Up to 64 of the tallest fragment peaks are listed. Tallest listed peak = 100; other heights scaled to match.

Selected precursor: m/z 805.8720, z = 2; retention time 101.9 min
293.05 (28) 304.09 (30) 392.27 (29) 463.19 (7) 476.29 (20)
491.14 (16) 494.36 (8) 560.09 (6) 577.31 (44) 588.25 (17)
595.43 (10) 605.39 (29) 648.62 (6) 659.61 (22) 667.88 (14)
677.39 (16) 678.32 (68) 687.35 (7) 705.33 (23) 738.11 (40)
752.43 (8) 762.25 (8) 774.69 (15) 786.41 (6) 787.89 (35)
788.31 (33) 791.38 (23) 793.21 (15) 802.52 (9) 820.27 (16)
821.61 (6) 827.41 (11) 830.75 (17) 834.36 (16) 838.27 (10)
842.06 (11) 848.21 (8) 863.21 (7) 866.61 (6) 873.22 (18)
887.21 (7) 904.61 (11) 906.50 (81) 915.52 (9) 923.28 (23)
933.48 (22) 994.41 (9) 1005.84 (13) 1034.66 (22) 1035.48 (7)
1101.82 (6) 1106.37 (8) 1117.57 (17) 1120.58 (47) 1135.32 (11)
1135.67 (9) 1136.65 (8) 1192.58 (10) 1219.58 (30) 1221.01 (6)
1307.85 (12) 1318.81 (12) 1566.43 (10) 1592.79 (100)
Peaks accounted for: b2 = 293.05; y2 = 304.09; b3 = 392.27; a4 = 463.19; y4 = 476.29; b4 = 491.14; y9-H2O++ = 494.36; y5 = 577.31; b5-H2O = 588.25; a6 = 677.39; y6 = 678.32; b6-H2O = 687.35; b6 = 705.33; y7 = 791.38; b7 = 820.27; y8 = 906.50; b8-H2O = 915.52; b8 = 933.48; b9 = 1034.66; b9 isotope = 1035.48; b10-H2O = 1117.57; y10 = 1120.58; b10 = 1135.67; b11 = 1192.58; y11 = 1219.58; y12 = 1318.81
Candidates, best first:
1. YEVVDVDLTTGDER	99%
Theoretical neutral mass: 1609.7471 Da
Error: -11.0 ppm
Cleavages seen: 10 of 13
Stretches of unproven order: Y1-E2, D5-V6, E13-R14

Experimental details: The material is from Desulfonema magnum str. Montpellier. The sample: material: cells; medium: 4-hydroxybenzoate; extract: whole-cell lysate, in-solution tryptic digest (shotgun). The proteins had been digested by trypsin. The mass spectrometer used for acquisition was Bruker Daltonics amaZon series. Low-resolution MS/MS; allow 0.5 m/z on fragment masses.